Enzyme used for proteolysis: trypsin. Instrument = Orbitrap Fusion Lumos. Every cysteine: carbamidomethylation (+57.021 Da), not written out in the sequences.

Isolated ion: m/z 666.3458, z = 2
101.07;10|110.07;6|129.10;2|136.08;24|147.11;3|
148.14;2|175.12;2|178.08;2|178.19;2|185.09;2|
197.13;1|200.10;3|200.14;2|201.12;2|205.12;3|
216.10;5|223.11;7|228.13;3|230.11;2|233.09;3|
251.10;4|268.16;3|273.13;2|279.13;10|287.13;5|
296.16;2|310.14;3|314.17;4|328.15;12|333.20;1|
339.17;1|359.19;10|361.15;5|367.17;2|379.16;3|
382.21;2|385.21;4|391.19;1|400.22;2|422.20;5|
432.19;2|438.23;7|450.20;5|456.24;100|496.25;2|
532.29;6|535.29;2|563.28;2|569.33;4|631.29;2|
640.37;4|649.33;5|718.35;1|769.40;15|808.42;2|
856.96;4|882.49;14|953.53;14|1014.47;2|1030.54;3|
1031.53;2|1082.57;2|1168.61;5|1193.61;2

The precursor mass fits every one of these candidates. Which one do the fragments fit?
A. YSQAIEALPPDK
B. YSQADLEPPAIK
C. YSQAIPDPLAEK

YSQAIEALPPDK, option A.

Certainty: 0.99
Annotation:
mz,ion
101.07,imm(Q)
129.10,y1-H2O
136.08,imm(Y)
147.11,y1
200.10,internal-QA
216.10,internal-SQ
223.11,a2
233.09,b2-H2O
251.10,b2
287.13,internal-SQA
296.16,internal-AIE-H2O
310.14,internal-PPD
314.17,internal-AIE
359.19,y3
361.15,b3-H2O
379.16,b3
385.21,y7^2
400.22,internal-SQAI
422.20,a4
432.19,b4-H2O
438.23,y4-H2O
450.20,b4
456.24,y4
532.29,y10-H2O^2
563.28,b5
569.33,y5
640.37,y6
769.40,y7
882.49,y8
953.53,y9
1168.61,y11